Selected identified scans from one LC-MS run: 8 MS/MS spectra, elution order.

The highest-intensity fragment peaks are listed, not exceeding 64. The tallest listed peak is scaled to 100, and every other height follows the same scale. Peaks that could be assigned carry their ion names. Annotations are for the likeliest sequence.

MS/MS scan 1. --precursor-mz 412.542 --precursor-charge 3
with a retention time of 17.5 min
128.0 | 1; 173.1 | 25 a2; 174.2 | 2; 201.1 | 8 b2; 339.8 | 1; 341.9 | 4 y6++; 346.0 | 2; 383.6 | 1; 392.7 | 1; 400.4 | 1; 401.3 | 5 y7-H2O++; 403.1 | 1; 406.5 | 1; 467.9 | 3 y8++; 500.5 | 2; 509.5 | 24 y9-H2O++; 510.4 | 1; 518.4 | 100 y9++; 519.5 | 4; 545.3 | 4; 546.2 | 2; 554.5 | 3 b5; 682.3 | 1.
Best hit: SITDHHANVNK
P(correct): 90%
Modifications: none | Share of listed intensity explained: 86% | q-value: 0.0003

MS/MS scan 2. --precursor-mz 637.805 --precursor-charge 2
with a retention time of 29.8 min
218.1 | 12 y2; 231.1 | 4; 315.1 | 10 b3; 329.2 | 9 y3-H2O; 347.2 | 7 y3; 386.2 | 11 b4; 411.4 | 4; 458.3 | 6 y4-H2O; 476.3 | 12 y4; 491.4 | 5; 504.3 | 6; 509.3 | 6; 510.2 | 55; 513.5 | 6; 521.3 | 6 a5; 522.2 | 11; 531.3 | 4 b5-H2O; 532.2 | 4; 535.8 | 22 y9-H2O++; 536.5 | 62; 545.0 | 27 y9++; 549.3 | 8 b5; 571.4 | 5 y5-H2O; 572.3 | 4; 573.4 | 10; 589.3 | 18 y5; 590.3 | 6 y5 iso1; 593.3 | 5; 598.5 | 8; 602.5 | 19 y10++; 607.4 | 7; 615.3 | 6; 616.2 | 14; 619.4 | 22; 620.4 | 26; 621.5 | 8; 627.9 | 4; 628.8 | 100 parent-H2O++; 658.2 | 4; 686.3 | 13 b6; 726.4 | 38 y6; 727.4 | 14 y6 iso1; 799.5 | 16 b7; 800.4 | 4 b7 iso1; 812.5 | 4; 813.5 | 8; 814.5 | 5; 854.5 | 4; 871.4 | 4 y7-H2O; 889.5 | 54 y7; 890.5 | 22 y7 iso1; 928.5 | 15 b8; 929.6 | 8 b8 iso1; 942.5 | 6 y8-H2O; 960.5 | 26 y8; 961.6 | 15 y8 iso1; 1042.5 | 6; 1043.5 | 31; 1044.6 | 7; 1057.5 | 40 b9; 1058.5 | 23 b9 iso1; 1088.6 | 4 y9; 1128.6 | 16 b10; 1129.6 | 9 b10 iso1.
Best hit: ADQAYHLEEAK
P(correct): 99%
Modifications: none | Share of listed intensity explained: 64% | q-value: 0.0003

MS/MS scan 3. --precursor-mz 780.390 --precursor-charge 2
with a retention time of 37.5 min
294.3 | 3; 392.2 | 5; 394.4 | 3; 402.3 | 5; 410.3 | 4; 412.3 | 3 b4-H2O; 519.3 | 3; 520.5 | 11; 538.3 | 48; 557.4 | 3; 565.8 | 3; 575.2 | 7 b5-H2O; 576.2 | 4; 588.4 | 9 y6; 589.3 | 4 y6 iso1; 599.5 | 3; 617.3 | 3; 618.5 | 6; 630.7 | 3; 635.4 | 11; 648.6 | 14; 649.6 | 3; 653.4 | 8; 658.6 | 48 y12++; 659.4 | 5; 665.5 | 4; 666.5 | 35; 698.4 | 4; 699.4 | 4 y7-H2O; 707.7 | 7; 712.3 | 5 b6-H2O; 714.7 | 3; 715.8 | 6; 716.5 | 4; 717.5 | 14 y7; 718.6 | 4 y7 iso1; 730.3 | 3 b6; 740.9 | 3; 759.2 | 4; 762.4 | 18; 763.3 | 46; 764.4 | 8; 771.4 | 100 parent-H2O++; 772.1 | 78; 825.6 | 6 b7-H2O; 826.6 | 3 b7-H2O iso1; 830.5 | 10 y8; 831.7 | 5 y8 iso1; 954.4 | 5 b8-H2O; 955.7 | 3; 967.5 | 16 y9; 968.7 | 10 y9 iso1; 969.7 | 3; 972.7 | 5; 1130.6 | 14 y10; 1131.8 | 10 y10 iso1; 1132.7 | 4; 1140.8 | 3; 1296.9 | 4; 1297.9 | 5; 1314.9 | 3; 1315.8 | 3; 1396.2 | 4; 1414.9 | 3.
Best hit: EDGKYHLEGEGVVK
P(correct): 99%
Modifications: none | Share of listed intensity explained: 41% | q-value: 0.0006

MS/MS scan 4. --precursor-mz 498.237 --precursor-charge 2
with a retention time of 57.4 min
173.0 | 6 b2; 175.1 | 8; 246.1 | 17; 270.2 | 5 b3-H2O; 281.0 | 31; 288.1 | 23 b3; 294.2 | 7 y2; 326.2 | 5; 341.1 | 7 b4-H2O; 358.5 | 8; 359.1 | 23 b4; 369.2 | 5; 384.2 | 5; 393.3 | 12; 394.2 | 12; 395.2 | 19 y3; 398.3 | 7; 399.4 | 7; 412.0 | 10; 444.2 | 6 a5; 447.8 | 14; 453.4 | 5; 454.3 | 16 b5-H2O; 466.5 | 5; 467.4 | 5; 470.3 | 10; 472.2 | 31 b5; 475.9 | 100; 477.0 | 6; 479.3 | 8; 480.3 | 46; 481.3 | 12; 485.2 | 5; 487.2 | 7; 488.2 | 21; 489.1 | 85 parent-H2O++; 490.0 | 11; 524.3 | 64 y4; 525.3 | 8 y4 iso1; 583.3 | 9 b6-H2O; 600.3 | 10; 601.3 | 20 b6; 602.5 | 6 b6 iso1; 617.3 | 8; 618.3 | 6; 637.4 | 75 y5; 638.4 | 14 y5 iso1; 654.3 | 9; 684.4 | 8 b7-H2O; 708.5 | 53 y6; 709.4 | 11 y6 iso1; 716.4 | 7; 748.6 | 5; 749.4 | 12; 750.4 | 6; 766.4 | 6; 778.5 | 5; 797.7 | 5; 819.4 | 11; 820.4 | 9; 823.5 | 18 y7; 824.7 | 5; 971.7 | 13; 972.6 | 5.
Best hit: DGDALETFK
P(correct): 99%
Modifications: none | Share of listed intensity explained: 50% | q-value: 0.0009

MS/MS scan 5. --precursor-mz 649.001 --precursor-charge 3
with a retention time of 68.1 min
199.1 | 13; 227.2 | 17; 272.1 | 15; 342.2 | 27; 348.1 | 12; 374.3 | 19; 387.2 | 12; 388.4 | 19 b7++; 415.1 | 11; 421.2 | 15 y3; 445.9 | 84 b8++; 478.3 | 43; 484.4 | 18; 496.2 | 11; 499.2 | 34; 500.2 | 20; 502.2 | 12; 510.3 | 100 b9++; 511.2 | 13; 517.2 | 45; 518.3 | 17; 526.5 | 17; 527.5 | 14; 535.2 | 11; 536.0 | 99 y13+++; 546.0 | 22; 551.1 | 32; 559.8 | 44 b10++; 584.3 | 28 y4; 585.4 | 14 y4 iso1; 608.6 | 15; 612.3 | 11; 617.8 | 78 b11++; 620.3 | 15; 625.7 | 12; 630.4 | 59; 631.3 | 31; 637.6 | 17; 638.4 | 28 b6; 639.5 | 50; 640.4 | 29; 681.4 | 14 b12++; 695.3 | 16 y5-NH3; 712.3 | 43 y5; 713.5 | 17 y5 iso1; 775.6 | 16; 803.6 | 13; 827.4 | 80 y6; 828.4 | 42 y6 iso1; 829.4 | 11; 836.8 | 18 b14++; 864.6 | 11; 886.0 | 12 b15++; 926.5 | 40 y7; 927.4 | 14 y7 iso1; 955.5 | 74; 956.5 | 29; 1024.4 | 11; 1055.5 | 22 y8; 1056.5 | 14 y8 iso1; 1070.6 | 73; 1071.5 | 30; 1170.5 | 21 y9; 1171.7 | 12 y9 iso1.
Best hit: ALRPISHDEVDQYFVR
P(correct): 99%
Modifications: none | Share of listed intensity explained: 48% | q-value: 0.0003

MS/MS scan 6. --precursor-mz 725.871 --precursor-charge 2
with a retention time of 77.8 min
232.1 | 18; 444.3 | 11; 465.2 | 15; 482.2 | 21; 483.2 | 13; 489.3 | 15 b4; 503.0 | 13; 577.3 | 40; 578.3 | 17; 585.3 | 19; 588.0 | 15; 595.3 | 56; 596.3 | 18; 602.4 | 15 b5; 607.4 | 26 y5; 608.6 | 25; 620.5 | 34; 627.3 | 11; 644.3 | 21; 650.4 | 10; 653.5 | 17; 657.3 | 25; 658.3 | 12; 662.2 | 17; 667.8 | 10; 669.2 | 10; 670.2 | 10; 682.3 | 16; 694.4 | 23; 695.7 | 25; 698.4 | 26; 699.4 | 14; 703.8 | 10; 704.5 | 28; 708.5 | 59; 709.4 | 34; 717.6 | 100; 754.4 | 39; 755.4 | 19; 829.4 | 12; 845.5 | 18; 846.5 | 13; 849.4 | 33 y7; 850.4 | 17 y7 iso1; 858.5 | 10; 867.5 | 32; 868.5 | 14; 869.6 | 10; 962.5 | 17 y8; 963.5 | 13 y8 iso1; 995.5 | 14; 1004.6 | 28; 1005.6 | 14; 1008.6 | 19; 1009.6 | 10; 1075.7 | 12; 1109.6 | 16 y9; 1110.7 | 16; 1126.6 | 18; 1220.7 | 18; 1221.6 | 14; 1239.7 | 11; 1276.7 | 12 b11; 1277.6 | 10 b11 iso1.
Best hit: VIEFLQNEM[+15.9949]GVR
P(correct): 90%
Modifications: oxidation on M9 | Share of listed intensity explained: 13% | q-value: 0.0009

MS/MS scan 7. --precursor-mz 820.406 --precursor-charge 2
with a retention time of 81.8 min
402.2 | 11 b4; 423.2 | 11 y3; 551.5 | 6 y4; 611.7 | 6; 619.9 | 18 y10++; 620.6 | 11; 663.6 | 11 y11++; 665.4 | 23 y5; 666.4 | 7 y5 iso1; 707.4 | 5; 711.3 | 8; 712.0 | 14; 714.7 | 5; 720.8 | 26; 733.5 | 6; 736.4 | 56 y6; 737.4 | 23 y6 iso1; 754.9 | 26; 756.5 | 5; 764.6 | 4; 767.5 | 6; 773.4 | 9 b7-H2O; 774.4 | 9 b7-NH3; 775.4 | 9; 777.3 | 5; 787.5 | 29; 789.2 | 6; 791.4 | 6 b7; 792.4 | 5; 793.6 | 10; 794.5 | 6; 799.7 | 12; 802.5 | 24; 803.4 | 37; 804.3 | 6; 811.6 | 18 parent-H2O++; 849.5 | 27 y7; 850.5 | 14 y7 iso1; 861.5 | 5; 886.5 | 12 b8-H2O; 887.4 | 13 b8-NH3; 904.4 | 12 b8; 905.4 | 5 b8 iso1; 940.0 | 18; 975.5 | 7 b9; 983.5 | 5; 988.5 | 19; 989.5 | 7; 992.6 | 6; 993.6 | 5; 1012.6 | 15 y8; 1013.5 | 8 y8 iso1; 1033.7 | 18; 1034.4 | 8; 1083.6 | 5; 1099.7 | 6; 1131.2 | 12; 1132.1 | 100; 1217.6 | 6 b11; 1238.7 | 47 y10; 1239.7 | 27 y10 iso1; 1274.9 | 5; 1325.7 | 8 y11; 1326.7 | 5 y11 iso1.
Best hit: SLNSPEYIANQFTR
P(correct): 99%
Modifications: none | Share of listed intensity explained: 45% | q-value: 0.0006

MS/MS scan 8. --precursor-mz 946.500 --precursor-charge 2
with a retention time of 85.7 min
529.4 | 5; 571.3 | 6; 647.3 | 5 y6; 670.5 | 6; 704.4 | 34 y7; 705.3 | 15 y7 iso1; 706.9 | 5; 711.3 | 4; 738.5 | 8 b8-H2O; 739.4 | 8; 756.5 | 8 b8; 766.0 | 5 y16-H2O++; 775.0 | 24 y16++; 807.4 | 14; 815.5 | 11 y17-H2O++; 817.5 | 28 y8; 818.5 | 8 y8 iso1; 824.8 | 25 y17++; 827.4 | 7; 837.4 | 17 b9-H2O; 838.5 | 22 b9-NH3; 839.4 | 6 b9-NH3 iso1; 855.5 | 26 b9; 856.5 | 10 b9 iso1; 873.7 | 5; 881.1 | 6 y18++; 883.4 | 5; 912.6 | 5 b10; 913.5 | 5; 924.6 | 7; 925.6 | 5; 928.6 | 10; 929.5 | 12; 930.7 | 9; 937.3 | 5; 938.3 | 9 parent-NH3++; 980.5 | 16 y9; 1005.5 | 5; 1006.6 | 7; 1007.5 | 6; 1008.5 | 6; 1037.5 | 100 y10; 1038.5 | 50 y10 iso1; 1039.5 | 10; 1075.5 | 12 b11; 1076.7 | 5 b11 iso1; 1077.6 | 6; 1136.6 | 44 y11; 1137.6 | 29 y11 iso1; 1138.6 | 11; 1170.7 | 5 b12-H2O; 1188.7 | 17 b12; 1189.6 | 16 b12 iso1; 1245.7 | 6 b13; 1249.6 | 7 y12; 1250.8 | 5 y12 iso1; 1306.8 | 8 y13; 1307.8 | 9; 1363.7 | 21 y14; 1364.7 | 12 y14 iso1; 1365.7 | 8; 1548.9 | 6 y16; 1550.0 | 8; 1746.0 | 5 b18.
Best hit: MLVGQGGLVGYLGTNDAVK
P(correct): 99%
Modifications: none | Share of listed intensity explained: 77% | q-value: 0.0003

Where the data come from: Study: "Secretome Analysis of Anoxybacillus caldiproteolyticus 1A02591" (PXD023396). Organism of origin: Thermaerobacillus caldiproteolyticus. Culture supernatant after 12 h at 55°C in casein medium; proteins precipitated with TCA/acetone, denatured in guanidine-HCl, reduced, alkylated, trypsin digested, ZipTip C18 desalted; LC-MS/MS on LTQ Orbitrap Elite. Sample details: strain: 1A02591; material: culture supernatant (secretome); medium: casein medium (0.3% casein, 0.2% yeast extract, artificial seawater, pH 7.5); time: 12 h growth at 55°C; extract: TCA/acetone precipitated proteins, trypsin digest; genome: JAEILW000000000. Digestion was done with trypsin. Spectra from LTQ Orbitrap Elite, fragmentation method CID. Fragment masses are of low resolution, good to about 0.5 m/z.